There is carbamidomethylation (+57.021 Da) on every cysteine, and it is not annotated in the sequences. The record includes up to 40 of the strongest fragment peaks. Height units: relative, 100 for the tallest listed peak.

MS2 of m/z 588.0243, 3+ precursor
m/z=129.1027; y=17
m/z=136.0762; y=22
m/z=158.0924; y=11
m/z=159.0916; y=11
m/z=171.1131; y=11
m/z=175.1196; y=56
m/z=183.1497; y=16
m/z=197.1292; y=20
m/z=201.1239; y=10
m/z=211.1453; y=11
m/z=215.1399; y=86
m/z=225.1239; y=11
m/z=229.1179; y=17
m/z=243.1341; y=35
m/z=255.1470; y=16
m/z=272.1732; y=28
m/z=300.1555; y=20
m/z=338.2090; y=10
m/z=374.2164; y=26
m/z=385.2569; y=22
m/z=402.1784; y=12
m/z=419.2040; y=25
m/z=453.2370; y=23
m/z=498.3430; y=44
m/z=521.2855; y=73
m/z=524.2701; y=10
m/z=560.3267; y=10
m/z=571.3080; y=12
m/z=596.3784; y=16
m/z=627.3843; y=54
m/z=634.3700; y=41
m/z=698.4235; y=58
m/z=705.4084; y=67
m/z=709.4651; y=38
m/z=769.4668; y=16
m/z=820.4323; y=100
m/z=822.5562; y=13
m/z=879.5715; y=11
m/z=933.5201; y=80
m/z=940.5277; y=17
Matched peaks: y1 +R (175.12) | y2 +P (272.17) | y3 +L (385.26) | y4 +L (498.34) | y5 +E (627.38) | y6 +A (698.42) | y7 +A (769.47) | y9 +GN (940.53) | b6 (596.38) | b7 +L (709.47) | b8 +L (822.56) | b9 +G (879.57) | y1-NH3 (158.09) | y2-NH3 (255.15)
Peptide call: KPLSIGLLGNAAELLPR (99%)
Mods: none; Monoisotopic mass: 1761.0513 Da; Precursor error: -0.1 ppm; Intensity explained: 34%; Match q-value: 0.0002; From protein: Urocanate hydratase (hutU, A0ABY3Z790); Residues: 229-245; Protein's organism: Streptomyces rimosus; Order not fixed by the main ion series: K1-G6

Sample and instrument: Species sampled: Streptomyces rimosus subsp. rimosus. Sample conditions: material: cells. Protein cleavage by trypsin. Source instrument: Q Exactive HF. Fragments with a clear isotope pattern were recalculated as singly charged ions.